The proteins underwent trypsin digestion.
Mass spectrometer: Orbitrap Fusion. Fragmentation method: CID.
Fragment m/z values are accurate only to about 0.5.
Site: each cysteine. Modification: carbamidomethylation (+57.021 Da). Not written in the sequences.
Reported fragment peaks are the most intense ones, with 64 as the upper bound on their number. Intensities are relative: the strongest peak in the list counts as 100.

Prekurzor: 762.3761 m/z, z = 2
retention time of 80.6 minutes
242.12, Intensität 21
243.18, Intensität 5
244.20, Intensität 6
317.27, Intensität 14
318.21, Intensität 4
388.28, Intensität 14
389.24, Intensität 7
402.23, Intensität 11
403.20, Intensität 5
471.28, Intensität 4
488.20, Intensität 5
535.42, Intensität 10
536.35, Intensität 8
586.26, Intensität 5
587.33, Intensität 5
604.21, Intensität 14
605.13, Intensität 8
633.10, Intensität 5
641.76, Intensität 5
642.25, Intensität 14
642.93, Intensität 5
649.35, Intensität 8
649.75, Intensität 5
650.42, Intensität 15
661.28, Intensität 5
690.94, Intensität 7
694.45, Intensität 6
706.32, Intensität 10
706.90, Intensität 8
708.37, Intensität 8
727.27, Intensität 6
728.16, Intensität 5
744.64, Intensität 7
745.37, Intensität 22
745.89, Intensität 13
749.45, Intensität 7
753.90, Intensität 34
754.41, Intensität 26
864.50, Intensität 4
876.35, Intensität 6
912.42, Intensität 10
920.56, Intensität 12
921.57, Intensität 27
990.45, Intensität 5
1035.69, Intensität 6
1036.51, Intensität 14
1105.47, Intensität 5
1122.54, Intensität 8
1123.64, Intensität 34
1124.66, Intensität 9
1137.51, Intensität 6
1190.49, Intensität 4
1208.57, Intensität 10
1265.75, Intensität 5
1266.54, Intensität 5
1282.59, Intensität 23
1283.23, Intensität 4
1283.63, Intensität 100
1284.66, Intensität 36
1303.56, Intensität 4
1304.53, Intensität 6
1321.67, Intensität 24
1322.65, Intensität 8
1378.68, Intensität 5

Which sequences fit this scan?
  IQCSDGTLNFALGK (99%)

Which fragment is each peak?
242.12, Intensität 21 [b2]
243.18, Intensität 5 [?]
244.20, Intensität 6 [?]
317.27, Intensität 14 [y3]
318.21, Intensität 4 [?]
388.28, Intensität 14 [y4]
389.24, Intensität 7 [?]
402.23, Intensität 11 [b3]
403.20, Intensität 5 [?]
471.28, Intensität 4 [b4-H2O]
488.20, Intensität 5 [?]
535.42, Intensität 10 [y5]
536.35, Intensität 8 [?]
586.26, Intensität 5 [b5-H2O]
587.33, Intensität 5 [?]
604.21, Intensität 14 [b5]
605.13, Intensität 8 [?]
633.10, Intensität 5 [?]
641.76, Intensität 5 [y12²⁺]
642.25, Intensität 14 [?]
642.93, Intensität 5 [?]
649.35, Intensität 8 [y6]
649.75, Intensität 5 [?]
650.42, Intensität 15 [?]
661.28, Intensität 5 [b6]
690.94, Intensität 7 [?]
694.45, Intensität 6 [?]
706.32, Intensität 10 [y13²⁺]
706.90, Intensität 8 [?]
708.37, Intensität 8 [?]
727.27, Intensität 6 [?]
728.16, Intensität 5 [?]
744.64, Intensität 7 [?]
745.37, Intensität 22 [b7-NH3 or y7-NH3]
745.89, Intensität 13 [?]
749.45, Intensität 7 [?]
753.90, Intensität 34 [?]
754.41, Intensität 26 [?]
864.50, Intensität 4 [?]
876.35, Intensität 6 [?]
912.42, Intensität 10 [?]
920.56, Intensität 12 [y9]
921.57, Intensität 27 [?]
990.45, Intensität 5 [?]
1035.69, Intensität 6 [y10]
1036.51, Intensität 14 [?]
1105.47, Intensität 5 [?]
1122.54, Intensität 8 [y11]
1123.64, Intensität 34 [?]
1124.66, Intensität 9 [?]
1137.51, Intensität 6 [?]
1190.49, Intensität 4 [b11-NH3]
1208.57, Intensität 10 [?]
1265.75, Intensität 5 [?]
1266.54, Intensität 5 [?]
1282.59, Intensität 23 [y12]
1283.23, Intensität 4 [?]
1283.63, Intensität 100 [?]
1284.66, Intensität 36 [?]
1303.56, Intensität 4 [b12-NH3]
1304.53, Intensität 6 [?]
1321.67, Intensität 24 [?]
1322.65, Intensität 8 [?]
1378.68, Intensität 5 [?]

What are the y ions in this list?
y3, y4, y5, y6, y9, y10, y11, y12 and y13.

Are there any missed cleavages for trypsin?
The peptide contains none.

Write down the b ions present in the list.
b2, b3, b5 and b6.